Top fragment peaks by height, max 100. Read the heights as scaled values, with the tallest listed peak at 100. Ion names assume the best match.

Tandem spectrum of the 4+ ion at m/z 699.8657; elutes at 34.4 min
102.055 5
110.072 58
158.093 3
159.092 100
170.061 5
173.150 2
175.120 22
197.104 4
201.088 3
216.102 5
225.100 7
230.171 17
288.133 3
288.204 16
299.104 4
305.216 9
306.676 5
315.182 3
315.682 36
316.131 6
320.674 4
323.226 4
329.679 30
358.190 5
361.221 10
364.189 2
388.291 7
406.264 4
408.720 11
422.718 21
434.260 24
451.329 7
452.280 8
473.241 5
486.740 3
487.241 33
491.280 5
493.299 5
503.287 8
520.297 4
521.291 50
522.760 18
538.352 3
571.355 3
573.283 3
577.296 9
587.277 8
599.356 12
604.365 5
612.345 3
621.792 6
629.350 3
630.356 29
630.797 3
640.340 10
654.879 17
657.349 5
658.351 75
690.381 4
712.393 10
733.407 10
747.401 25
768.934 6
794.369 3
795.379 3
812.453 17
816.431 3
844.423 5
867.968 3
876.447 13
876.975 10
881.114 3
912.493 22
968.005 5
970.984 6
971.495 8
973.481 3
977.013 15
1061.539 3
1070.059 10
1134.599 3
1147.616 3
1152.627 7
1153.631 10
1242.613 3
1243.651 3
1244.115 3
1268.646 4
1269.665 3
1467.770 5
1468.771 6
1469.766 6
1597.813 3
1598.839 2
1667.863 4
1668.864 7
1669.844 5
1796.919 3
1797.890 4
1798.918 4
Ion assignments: 175.12: y1, 361.22: y3, 577.30: y5, 690.38: y6, 747.40: y7, 876.45: y8, 654.88: y9²⁺, 712.39: y10²⁺, 768.93: y11²⁺, 812.45: y12²⁺, 876.98: y13²⁺, 912.49: y14²⁺, 977.01: y15²⁺, 1070.06: y16²⁺, 434.26: b1, 521.29: b2, 658.35: b3, 329.68: b3²⁺, 844.42: b4, 422.72: b4²⁺, 973.48: b5, 487.24: b5²⁺, 522.76: b6²⁺, 587.28: b7²⁺, 630.80: b8²⁺, 158.09: y1-NH3, 473.24: y4-NH3, 867.97: y13-H2O²⁺, 968.01: y15-H2O²⁺, 1061.54: y16-NH3²⁺, 640.34: b3-H2O, 320.67: b3-H2O²⁺, 621.79: b8-H2O²⁺, 406.26: a1, 493.30: a2, 630.36: a3, 816.43: a4, 197.10: SH-CO internal, 201.09: EA internal, 225.10: SH internal, 316.13: WE internal, 102.06: E immonium, 110.07: H immonium, 159.09: W immonium, 305.22: cleaved tag
Candidate: (tmtpro)-ESHWEAESLDK(tmtpro)EGLSESVR
Reliability: 0.99
Other contenders: none
Modifications: a TMTpro tag on the N-terminus and a TMTpro tag on K11
Formula: C108[13C]14H192N28[15N]4O42
Mass error: +4.1 ppm
Explained intensity: 70%
Bonds covered: 16 of 18
Precursor neutral mass: 2795.434 Da
Residues whose order the peaks leave open: S15-E16, S17-V18

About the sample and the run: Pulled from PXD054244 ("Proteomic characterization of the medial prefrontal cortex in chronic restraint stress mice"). The sample under study is from Mus musculus. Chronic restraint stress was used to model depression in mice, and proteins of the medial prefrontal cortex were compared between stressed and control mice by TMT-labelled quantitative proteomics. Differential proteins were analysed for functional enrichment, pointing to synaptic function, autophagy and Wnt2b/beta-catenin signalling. Sample conditions: material: medial prefrontal cortex. The protease here was trypsin. The instrument used was Orbitrap Fusion Lumos.